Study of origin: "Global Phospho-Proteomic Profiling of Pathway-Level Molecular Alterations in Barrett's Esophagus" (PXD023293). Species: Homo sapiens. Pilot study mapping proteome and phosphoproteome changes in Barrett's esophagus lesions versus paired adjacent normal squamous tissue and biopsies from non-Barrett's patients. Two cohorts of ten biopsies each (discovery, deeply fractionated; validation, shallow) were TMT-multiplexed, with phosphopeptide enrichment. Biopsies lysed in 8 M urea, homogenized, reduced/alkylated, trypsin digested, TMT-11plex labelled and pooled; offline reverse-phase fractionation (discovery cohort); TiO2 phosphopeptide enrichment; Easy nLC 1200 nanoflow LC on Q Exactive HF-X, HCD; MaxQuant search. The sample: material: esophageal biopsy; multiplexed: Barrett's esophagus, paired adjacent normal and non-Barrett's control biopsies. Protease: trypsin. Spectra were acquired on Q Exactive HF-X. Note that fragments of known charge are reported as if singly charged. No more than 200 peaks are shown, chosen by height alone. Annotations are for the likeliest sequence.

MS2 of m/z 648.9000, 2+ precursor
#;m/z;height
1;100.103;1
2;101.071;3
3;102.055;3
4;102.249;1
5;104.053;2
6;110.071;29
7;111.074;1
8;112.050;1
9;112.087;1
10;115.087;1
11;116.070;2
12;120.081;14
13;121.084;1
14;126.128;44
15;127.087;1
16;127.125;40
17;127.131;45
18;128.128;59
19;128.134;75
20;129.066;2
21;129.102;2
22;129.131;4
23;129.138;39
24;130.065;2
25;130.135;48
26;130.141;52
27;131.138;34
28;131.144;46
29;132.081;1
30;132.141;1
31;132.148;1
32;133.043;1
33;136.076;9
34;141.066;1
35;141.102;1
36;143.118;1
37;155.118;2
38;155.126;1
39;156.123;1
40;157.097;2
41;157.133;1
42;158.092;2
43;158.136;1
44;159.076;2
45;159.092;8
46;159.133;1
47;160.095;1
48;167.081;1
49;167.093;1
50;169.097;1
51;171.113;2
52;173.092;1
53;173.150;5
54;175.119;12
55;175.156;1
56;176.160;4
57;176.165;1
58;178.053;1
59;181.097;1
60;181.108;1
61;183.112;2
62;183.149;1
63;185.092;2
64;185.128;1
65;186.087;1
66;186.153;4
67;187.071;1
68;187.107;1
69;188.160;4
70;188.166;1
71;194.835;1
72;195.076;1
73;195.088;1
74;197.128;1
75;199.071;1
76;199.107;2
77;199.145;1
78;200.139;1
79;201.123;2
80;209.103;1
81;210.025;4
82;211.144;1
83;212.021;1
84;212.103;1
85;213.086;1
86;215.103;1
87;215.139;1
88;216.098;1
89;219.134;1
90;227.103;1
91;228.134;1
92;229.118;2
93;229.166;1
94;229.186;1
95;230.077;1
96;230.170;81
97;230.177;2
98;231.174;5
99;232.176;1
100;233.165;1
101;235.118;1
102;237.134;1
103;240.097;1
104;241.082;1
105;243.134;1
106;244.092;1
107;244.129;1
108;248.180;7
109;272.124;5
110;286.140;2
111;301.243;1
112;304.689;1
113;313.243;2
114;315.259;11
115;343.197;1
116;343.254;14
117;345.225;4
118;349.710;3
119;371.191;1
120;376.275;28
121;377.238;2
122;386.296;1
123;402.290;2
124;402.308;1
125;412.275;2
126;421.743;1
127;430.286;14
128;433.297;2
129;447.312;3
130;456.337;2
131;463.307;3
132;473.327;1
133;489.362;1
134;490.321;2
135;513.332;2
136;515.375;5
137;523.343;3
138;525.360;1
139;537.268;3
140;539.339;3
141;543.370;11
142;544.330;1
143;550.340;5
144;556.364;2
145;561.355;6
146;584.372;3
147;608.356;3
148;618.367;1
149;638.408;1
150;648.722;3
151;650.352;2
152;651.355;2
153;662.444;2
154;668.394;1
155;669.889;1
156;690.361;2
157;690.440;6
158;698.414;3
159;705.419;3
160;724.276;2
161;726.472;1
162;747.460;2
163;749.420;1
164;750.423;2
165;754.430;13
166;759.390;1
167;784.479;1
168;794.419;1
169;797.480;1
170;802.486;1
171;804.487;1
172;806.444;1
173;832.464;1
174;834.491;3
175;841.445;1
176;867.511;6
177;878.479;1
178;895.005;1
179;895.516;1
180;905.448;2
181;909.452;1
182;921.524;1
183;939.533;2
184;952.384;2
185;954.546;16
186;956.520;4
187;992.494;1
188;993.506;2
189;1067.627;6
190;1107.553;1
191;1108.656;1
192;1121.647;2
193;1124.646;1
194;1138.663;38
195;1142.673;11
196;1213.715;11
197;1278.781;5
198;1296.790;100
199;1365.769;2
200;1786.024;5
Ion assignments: 376.275 y(1)+ +K(tmt), 463.307 y(2)+ +S, 550.340 y(3)+ +S, 754.430 y(5)+ +FG, 867.511 y(6)+ +L, 954.546 y(7)+ +S, 343.254 b(1)+ +(tmt)-L, 430.286 b(2)+ +S, 543.370 b(3)+ +L, 690.440 b(4)+ +F, 747.460 b(5)+ +G, 834.491 b(6)+ +S, 921.524 b(7)+ +S, 412.275 b(2)-H2O+, 525.360 b(3)-H2O+, 315.259 a(1)+, 402.290 a(2)+, 515.375 a(3)+, 662.444 a(4)+, 1296.790 prec+, 120.081 immonium F, 230.170 tag ion, 126.128 tag reporter, 127.125 tag reporter, 127.131 tag reporter, 128.128 tag reporter, 128.134 tag reporter, 129.131 tag reporter, 129.138 tag reporter, 130.135 tag reporter, 130.141 tag reporter, 131.138 tag reporter, 131.144 tag reporter, 121.084 immonium F isotope, 132.141 tag reporter isotope, 132.148 tag reporter isotope, 231.174 tag ion isotope, 232.176 tag ion 2nd isotope
Candidates, best first:
#1 (tmt)-LSLFGSSK(tmt) (near certain, 99%)
PTMs: a TMT 6/10/11-plex tag on the N-terminus and a TMT 6/10/11-plex tag on K8
Theoretical neutral mass: 1295.7855 Da
Bonds covered: 7 of 7
Protein's organism: Homo sapiens